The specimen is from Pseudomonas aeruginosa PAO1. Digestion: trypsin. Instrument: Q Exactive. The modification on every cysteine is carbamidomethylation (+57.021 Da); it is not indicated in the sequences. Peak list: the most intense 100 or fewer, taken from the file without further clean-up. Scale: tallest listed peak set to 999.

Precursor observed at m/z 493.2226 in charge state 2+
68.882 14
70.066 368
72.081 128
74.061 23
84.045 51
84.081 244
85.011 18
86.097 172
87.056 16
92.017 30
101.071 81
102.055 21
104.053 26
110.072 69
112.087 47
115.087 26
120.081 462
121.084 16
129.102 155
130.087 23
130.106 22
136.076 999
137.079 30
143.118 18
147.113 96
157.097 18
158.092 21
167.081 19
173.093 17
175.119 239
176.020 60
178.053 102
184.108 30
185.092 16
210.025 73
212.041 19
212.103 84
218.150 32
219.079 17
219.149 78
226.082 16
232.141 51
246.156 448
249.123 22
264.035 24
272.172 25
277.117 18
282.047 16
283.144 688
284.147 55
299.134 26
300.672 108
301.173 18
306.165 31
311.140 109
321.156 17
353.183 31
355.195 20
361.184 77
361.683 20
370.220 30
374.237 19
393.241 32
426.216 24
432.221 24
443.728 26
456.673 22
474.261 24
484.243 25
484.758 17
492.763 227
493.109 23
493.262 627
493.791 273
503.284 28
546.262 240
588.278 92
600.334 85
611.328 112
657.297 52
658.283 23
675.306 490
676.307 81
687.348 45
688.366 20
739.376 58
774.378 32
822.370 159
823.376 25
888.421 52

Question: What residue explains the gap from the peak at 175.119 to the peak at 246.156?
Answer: The match is alanine (A): gap 71.037, residue mass 71.037.

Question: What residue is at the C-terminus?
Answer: R (arginine).

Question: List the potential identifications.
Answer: YFENADAR - confident

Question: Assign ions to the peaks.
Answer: 175.119 is y1, 246.156 is y2, 361.184 is y3, 432.221 is y4, 546.262 is y5, 675.306 is y6, 822.370 is y7, 311.140 is b2, 158.092 is y1-NH3, 657.297 is y6-H2O, 658.283 is y6-NH3, 283.144 is a2, 249.123 is internal FE-CO, 277.117 is internal FE, 84.045 is immonium E-H2O, 87.056 is immonium N, 102.055 is immonium E, 112.087 is immonium R-NH3, 120.081 is immonium F, 136.076 is immonium Y, 121.084 is immonium F M+1, 137.079 is immonium Y M+1, 284.147 is a2 M+1, 676.307 is y6 M+1, 823.376 is y7 M+1